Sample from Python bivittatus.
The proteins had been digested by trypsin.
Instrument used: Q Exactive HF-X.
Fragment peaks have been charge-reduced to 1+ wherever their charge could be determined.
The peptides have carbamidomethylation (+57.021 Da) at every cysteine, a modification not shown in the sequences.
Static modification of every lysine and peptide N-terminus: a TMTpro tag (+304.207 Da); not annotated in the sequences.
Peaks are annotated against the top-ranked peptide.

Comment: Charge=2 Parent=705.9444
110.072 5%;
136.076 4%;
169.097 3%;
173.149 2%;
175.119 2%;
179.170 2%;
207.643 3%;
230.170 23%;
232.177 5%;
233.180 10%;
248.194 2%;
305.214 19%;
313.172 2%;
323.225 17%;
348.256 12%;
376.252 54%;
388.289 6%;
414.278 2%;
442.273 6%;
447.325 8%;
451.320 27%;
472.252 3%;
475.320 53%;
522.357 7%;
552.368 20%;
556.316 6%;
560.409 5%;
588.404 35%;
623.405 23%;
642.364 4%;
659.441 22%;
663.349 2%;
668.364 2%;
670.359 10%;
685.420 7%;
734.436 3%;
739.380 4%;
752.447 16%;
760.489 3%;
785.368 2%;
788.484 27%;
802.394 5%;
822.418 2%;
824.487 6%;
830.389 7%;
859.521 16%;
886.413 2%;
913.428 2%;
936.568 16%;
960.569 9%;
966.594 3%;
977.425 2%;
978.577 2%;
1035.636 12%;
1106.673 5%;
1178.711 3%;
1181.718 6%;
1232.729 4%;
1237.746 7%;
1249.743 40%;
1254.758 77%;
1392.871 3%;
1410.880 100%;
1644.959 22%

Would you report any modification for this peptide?
No, there is none to report.

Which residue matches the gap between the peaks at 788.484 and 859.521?
Measured gap 71.037 versus residue mass 71.037: a match to alanine (A).

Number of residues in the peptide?
Number of residues: 8.

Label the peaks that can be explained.
305.214 [tag ion], 348.256 [a1], 376.252 [b1], 447.325 [a2], 451.320 [y1], 475.320 [b2], 552.368 [y2], 560.409 [a3], 588.404 [b3], 623.405 [y3], 659.441 [b4], 734.436 [y4-18], 752.447 [y4], 760.489 [a5], 788.484 [b5], 859.521 [b6], 936.568 [y6], 960.569 [b7], 1035.636 [y7], 1410.880 [p]

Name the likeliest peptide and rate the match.
* AVIAEATK [0.99]

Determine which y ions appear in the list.
y1, y2, y3, y4, y6 and y7.

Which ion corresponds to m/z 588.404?
mz=588.404; ion=b3; description=the first 3 residues (AVI), charge 1+

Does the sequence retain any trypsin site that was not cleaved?
The peptide contains none.